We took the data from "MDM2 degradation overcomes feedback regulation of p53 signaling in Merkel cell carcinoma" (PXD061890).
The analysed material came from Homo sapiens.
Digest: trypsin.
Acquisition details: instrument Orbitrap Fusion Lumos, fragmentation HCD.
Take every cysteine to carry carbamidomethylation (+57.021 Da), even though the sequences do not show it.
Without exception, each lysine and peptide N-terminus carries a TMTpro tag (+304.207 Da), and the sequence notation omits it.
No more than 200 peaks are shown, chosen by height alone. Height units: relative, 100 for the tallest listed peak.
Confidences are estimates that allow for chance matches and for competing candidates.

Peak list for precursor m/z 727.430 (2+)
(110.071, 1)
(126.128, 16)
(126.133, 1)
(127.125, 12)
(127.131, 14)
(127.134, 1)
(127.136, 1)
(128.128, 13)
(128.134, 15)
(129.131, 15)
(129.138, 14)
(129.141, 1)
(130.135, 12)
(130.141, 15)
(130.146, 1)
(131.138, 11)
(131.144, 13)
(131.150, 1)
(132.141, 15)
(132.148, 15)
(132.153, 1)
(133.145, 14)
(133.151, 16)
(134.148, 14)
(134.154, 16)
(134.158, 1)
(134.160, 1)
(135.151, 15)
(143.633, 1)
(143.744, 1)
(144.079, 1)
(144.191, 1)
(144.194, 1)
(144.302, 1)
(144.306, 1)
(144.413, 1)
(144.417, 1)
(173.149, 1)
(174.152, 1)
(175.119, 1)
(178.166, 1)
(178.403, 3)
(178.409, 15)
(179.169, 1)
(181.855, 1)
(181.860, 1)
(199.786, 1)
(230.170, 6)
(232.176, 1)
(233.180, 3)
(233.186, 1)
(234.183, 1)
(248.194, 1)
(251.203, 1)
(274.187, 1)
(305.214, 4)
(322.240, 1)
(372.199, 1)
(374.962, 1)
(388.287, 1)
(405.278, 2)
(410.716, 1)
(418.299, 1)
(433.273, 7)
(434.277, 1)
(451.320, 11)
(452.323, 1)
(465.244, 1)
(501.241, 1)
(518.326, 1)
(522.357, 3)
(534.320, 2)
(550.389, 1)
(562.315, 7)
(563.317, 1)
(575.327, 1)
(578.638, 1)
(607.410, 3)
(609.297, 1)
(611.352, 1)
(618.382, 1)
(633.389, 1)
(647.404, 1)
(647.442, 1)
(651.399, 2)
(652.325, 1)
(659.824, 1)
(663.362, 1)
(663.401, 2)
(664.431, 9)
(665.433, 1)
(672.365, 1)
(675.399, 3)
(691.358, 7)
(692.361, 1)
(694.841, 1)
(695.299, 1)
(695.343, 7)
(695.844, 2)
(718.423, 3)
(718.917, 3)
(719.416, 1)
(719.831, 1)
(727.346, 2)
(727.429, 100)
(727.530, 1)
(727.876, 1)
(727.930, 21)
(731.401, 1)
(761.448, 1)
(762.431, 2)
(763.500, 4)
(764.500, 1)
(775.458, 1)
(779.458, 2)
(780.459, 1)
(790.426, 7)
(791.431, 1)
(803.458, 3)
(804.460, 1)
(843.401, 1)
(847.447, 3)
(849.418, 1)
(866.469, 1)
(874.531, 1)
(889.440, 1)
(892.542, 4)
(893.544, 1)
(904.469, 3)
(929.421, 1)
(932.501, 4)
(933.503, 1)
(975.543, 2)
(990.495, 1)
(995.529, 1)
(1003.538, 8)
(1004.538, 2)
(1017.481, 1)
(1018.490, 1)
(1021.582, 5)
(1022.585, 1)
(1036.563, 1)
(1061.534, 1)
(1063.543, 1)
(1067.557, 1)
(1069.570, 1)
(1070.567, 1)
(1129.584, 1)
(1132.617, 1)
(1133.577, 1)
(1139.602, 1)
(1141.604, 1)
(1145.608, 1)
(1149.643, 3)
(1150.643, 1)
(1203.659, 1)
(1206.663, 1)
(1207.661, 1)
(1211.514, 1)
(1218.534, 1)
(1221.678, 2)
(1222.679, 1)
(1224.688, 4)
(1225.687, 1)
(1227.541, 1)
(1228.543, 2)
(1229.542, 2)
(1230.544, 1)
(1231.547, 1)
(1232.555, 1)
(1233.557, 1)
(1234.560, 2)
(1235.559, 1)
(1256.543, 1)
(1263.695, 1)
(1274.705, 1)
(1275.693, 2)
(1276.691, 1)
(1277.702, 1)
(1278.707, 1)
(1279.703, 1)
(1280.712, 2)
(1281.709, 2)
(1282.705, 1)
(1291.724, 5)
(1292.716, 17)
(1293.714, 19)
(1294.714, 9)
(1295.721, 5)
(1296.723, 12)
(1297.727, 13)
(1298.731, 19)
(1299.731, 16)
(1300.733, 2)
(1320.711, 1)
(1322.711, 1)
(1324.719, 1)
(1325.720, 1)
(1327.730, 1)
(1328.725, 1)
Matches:
1. QEEVGGVK (99%)
Mods: only the fixed ones
Formula: C51[13C]14H110N12[15N]4O20
Monoisotopic mass: 1452.8433 Da
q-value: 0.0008
Ion assignments: reporter = 126.128; reporter = 126.133; reporter = 127.125; reporter = 127.131; reporter = 127.134; reporter = 127.136; reporter = 128.128; reporter = 128.134; reporter = 129.131; reporter = 129.138; reporter = 129.141; reporter = 130.135; reporter = 130.141; reporter = 130.146; reporter = 131.138; reporter = 131.144; reporter = 131.150; reporter = 132.141; reporter = 132.148; reporter = 132.153; reporter = 133.145; reporter = 133.151; reporter = 134.148; reporter = 134.154; reporter = 134.158; reporter = 134.160; reporter = 135.151; whole tag = 305.214; a1 = 405.278; b1 = 433.273; b1 isotope = 434.277; y1 = 451.320; y1 isotope = 452.323; a2 = 534.320; y2 = 550.389; b2 = 562.315; b2 isotope = 563.317; y3 = 607.410; y4-NH3 = 647.404; a3 = 663.362; y4 = 664.431; y4 isotope = 665.433; b3 = 691.358; b3 isotope = 692.361; p-H2O++ = 718.423; p-NH3++ = 718.917; p-NH3++ isotope = 719.416; p++ = 727.429; p++ isotope = 727.930; a4 = 762.431; y5 = 763.500; y5 isotope = 764.500; b4 = 790.426; b4 isotope = 791.431; b5 = 847.447; y6-H2O = 874.531; y6 = 892.542; y6 isotope = 893.544; b6 = 904.469; a7 = 975.543; b7 = 1003.538; b7 isotope = 1004.538; y7 = 1021.582; y7 isotope = 1022.585